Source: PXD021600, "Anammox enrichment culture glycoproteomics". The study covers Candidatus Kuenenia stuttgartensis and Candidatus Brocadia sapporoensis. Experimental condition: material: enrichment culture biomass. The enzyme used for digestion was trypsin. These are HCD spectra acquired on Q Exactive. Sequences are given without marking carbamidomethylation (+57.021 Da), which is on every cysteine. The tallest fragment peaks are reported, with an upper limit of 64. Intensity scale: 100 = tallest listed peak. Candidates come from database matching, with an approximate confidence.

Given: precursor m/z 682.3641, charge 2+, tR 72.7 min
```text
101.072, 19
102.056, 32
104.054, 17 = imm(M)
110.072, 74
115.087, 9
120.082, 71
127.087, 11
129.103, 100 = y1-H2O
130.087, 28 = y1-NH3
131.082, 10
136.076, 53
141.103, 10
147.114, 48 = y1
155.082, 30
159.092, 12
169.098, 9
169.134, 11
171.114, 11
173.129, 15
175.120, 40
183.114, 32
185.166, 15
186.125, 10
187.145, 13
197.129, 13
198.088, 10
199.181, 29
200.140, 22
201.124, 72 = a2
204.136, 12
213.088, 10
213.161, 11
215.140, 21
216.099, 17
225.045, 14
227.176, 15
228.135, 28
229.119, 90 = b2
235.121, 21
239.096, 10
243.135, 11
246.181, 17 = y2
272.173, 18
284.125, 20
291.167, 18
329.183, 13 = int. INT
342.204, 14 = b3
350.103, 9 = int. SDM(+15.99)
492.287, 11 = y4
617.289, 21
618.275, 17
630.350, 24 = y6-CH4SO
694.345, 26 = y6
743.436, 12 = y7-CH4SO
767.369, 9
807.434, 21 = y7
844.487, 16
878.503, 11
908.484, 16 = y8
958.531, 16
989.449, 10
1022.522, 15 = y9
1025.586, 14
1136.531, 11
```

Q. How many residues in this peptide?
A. 12 residues long.

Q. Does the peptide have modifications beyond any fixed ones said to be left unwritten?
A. Modified: yes (oxidation on M9).

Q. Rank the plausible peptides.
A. LDINTLSDM(+15.99)VVK
Certainty: 99%
Close rivals: nothing close

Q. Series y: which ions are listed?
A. y1, y2, y4, y6, y7, y8 and y9.

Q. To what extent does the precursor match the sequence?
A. Referenced to the computed m/z of 682.3605, the error is +5.3 ppm.